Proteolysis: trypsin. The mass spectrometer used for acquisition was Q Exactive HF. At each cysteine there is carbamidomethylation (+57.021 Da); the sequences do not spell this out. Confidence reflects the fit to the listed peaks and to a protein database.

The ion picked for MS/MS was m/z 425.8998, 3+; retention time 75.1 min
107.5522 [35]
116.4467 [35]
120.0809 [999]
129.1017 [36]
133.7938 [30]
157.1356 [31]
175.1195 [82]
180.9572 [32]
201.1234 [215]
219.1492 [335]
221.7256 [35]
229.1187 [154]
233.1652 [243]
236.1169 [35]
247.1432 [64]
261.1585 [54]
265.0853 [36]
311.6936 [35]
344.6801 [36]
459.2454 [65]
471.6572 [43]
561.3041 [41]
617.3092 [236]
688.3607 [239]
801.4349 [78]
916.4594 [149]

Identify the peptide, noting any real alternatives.
FVIDLASAFHR
Certainty: 0.99
Other contenders: none found

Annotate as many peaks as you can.
120.08	immonium F
175.12	y1
201.12	int ID-CO
219.15	a2
229.12	int ID
247.14	b2
344.68	y6^2
459.25	y3
617.31	y5
688.36	y6
801.43	y7
916.46	y8